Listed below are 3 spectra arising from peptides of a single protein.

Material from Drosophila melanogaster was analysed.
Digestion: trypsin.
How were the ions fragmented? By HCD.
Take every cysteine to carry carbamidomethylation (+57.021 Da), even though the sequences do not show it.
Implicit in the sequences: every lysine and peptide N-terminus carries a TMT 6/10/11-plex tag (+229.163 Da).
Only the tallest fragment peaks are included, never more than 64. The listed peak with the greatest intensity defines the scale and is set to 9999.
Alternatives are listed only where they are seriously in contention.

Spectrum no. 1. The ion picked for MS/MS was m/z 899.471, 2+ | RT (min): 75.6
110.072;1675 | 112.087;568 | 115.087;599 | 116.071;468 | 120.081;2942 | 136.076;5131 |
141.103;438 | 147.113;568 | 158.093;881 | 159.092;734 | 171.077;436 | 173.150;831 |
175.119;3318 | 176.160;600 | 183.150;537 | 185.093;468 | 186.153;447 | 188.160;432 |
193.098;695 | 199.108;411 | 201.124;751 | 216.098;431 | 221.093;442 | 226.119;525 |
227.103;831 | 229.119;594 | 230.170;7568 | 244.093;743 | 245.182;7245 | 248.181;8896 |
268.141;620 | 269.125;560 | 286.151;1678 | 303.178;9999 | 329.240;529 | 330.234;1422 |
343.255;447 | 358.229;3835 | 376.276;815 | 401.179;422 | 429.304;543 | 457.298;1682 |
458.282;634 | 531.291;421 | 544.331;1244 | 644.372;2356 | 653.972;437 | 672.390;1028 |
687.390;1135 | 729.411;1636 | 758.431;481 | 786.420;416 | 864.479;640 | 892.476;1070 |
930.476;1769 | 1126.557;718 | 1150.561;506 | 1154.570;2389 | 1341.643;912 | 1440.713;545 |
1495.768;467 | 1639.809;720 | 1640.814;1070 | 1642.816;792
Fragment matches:
y1: 175.119
y2: 303.178
y4: 531.291
y5: 644.372
y9: 1126.557
y11: 1341.643
y12: 1440.713
b1: 358.229
b2: 457.298
b3: 544.331
b4: 672.390
b5: 729.411
b6: 892.476
b8: 1154.570
b11: 1495.768
y1-NH3: 158.093
y2-NH3: 286.151
y3-NH3: 401.179
a1: 330.234
a2: 429.304
a6: 864.479
int(GY-CO): 193.098
int(DI-CO): 201.124
int(SQ): 216.098
int(GY): 221.093
int(DI): 229.119
int(DQ): 244.093
R-NH3 immonium: 112.087
F immonium: 120.081
Y immonium: 136.076
cleaved tag: 230.170
Possible peptides:
1. QVSQGYFDILDQR - 99%

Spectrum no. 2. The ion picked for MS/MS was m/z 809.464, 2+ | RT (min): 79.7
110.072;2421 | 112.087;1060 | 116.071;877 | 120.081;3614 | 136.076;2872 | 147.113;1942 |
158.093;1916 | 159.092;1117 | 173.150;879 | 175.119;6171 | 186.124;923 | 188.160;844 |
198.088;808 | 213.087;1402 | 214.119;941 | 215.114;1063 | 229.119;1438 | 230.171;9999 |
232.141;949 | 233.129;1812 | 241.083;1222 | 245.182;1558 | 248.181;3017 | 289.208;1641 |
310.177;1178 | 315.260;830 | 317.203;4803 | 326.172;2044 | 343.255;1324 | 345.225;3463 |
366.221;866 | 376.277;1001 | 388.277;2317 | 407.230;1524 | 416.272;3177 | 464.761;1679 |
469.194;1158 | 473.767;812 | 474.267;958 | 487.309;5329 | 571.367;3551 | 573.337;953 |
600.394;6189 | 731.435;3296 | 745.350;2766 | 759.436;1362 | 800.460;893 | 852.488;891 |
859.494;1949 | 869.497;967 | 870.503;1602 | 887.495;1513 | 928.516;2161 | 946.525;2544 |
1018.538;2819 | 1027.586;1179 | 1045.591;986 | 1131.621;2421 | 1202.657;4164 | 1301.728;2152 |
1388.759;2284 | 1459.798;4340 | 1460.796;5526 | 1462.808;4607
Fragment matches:
y1: 175.119
y2: 232.141
y3: 345.225
y4: 474.267
y5: 573.337
y7: 759.436
y8: 887.495
y9: 1018.538
y10: 1131.621
y11: 1202.657
y12: 1301.728
b1: 317.203
b2: 416.272
b3: 487.309
b4: 600.394
b5: 731.435
b6: 859.494
b7: 946.525
b8: 1045.591
y1-NH3: 158.093
y2-NH3: 215.114
b7-H2O: 928.516
b8-H2O: 1027.586
a1: 289.208
a2: 388.277
parent-H2O²⁺: 800.460
int(VE): 229.119
R-NH3 immonium: 112.087
cleaved tag: 230.171
Possible peptides:
1. SVALMQSVVELGR - 99%

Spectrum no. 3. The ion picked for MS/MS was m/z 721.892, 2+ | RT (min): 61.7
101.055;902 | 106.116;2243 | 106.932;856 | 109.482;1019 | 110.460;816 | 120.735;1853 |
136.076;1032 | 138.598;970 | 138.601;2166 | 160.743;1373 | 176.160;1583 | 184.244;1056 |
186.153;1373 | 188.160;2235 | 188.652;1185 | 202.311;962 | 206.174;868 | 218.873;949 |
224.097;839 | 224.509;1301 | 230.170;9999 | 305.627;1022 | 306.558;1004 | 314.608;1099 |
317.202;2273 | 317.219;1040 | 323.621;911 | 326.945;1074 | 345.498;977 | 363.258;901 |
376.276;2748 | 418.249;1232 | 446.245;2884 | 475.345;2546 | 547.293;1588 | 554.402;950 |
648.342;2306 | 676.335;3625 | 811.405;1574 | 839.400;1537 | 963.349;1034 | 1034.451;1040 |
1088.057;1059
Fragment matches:
y1: 376.276
y2: 475.345
b1: 317.202
b2: 446.245
b3: 547.293
b4: 676.335
b5: 839.400
a2: 418.249
a4: 648.342
a5: 811.405
Y immonium: 136.076
cleaved tag: 230.170
Possible peptides:
1. SETEYEVK - 99%

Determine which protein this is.
Isoleucine--tRNA ligase, cytoplasmic (IleRS, Q8MSW0).

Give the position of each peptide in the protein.
SETEYEVK (277-284), SVALMQSVVELGR (835-847), QVSQGYFDILDQR (941-953).

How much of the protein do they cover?
3%, that is 34 of 1229 residues.